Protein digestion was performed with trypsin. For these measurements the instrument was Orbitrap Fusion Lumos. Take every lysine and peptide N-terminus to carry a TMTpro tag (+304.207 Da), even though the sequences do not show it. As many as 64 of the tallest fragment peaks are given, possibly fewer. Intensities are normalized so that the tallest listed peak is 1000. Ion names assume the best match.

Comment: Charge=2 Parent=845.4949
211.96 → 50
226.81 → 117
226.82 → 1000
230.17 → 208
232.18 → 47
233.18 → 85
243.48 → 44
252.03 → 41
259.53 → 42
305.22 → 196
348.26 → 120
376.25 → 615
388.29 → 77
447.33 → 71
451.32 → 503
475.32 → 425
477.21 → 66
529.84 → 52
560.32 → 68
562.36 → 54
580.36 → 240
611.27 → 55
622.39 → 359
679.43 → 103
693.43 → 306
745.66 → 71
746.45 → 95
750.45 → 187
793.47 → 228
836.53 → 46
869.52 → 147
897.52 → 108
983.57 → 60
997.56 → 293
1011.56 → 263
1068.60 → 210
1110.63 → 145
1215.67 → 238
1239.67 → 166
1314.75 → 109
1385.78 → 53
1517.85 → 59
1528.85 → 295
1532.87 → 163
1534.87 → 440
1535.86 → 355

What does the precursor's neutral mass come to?
The value is 1688.975 Da, the product of (m/z − 1.00728) and 2.

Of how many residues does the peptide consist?
A total of 10 residues.

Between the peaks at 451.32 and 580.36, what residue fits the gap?
The gap is 129.04, which matches glutamate (E), residue mass 129.04.

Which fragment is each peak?
451.32 (y1 +K) | 580.36 (y2 +E) | 679.43 (y3 +V) | 793.47 (y4 +N) | 997.56 (y6 +GF) | 1068.60 (y7 +A) | 1215.67 (y8 +F) | 1314.75 (y9 +V) | 376.25 (b1 +A) | 475.32 (b2 +V) | 622.39 (b3 +F) | 693.43 (b4 +A) | 750.45 (b5 +G) | 897.52 (b6 +F) | 1011.56 (b7 +N) | 1110.63 (b8 +V) | 1239.67 (b9 +E) | 562.36 (y2-18) | 348.26 (a1) | 447.33 (a2) | 869.52 (a6) | 983.57 (a7) | 305.22 (cleaved tag)

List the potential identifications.
  AVFAGFNVEK, confident, 99%

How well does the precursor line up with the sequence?
The error is +0.3 ppm relative to the theoretical m/z of 845.4946.

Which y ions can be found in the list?
y1, y2, y3, y4, y6, y7, y8 and y9.

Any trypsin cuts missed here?
None present.